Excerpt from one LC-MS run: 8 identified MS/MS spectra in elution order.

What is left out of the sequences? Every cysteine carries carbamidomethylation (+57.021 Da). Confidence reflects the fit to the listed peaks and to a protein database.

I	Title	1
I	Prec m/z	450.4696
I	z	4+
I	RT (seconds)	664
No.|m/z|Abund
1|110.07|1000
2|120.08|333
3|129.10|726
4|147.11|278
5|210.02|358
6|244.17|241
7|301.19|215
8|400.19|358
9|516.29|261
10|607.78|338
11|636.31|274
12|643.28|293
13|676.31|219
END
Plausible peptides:
* RNEQDAGRDTAHFGPK - almost certain, 99%
Peak annotations: [(110.07, "imm H"), (120.08, "imm F"), (129.10, "y1-18"), (147.11, "y1"), (244.17, "y2"), (301.19, "y3"), (400.19, "b3"), (607.78, "b11^2"), (636.31, "y12^2"), (643.28, "b5"), (676.31, "b12^2")]

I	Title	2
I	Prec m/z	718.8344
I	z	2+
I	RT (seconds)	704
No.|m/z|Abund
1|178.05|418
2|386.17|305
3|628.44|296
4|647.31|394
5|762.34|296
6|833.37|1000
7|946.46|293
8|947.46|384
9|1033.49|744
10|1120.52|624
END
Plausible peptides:
* GTGTSSLADQDQTR - highly likely, 90%
Peak annotations: [(386.17, "b5-18"), (647.31, "y5"), (762.34, "y6"), (833.37, "y7"), (946.46, "y8"), (1033.49, "y9"), (1120.52, "y10")]

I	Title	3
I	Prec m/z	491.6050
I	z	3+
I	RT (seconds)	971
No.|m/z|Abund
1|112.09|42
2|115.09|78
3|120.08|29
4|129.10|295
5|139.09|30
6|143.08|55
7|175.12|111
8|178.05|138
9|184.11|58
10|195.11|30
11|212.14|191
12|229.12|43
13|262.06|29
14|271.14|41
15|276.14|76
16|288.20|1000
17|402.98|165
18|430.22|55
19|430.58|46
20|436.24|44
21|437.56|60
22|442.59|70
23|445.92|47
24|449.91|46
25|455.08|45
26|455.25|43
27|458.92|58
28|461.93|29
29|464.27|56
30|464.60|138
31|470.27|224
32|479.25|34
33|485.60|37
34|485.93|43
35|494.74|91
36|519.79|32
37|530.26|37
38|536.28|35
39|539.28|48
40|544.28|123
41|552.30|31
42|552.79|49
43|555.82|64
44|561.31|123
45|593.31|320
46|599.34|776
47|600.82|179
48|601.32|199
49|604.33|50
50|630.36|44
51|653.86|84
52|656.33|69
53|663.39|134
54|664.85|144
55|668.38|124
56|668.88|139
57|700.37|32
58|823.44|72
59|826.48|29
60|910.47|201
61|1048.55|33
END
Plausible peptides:
* M[Oxidation]KSQRPVNLDLR - almost certain, 99%
Peak annotations: [(112.09, "imm R-17"), (175.12, "y1"), (212.14, "b2-64"), (276.14, "b2"), (288.20, "y2"), (442.59, "y11^3"), (470.27, "prec-64^3"), (479.25, "b8^2"), (485.60, "prec-18^3"), (485.93, "prec-17^3"), (539.28, "internal PVNLD"), (555.82, "y9^2"), (593.31, "b10^2"), (599.34, "y10^2"), (630.36, "y5"), (663.39, "y11^2"), (826.48, "y7")]

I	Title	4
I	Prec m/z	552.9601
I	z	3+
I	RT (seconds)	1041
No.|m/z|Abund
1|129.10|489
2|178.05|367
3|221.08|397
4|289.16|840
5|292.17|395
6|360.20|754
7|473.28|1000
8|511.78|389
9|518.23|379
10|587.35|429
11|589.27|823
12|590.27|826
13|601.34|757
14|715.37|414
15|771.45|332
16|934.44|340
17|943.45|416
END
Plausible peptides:
* INSAKDDAAGLQIANR - highly likely, 90%
Peak annotations: [(289.16, "y2"), (360.20, "y3"), (473.28, "y4"), (601.34, "y5"), (715.37, "y14^2"), (771.45, "y7"), (943.45, "b10")]

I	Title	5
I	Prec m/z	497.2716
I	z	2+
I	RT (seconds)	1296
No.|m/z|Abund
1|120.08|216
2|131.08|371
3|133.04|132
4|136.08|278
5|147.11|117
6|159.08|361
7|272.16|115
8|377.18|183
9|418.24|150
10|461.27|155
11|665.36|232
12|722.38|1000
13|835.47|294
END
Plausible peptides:
* SAIGGFGGSLK - almost certain, 99%
Peak annotations: [(120.08, "imm F"), (131.08, "a2"), (147.11, "y1"), (159.08, "b2"), (272.16, "b3"), (418.24, "y9^2"), (461.27, "y5"), (665.36, "y7"), (722.38, "y8"), (835.47, "y9")]

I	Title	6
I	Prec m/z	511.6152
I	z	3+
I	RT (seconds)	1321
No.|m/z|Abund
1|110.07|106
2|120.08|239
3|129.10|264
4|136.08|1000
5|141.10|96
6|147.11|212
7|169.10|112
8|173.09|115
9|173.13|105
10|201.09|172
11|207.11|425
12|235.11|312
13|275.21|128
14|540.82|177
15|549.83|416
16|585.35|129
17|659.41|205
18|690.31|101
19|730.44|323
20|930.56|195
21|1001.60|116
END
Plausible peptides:
* YAEAPASIADGIVKK - almost certain, 99%
Peak annotations: [(129.10, "y1-18"), (136.08, "imm Y"), (141.10, "internal AP-28"), (147.11, "y1"), (169.10, "internal AP"), (173.09, "internal AE-28"), (201.09, "internal AE"), (207.11, "a2"), (235.11, "b2"), (275.21, "y2"), (540.82, "y11-18^2"), (549.83, "y11^2"), (585.35, "y12^2"), (659.41, "y6"), (690.31, "b7"), (730.44, "y7"), (930.56, "y9"), (1001.60, "y10")]

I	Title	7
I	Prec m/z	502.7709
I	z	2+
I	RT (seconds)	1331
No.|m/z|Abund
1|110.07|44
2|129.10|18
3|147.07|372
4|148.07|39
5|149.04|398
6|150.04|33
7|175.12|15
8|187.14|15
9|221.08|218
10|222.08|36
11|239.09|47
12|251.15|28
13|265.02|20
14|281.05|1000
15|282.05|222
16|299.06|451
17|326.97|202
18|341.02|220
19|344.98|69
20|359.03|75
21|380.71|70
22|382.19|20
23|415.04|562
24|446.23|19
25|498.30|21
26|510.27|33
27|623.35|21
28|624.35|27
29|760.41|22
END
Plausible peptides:
* IMHLFSTR - highly likely, 90%
Peak annotations: [(110.07, "imm H"), (175.12, "y1"), (380.71, "y6^2"), (382.19, "b3"), (446.23, "y7^2"), (510.27, "y4"), (623.35, "y5"), (760.41, "y6")]

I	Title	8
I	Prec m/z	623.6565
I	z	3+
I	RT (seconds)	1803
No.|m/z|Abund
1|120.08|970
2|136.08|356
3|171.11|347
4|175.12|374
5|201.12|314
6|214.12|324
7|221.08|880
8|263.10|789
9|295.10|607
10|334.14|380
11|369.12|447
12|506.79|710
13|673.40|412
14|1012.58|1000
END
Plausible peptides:
* FDAYAAAFPELAGELKR - highly likely, 90%
Peak annotations: [(120.08, "imm F"), (136.08, "imm Y"), (175.12, "y1"), (214.12, "internal AAA"), (263.10, "b2"), (334.14, "b3"), (506.79, "y9^2"), (673.40, "y6"), (1012.58, "y9")]

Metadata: Metaproteomic analysis of biological traces recovered from historical garments to identify proteins from humans, microbes and other organisms. Thirteen textile samples were analysed. The sample: material: biological traces on historical clothing; extract: SDS-PAGE single band, trypsin digest. Digest: trypsin. The measurements were made on Orbitrap Astral.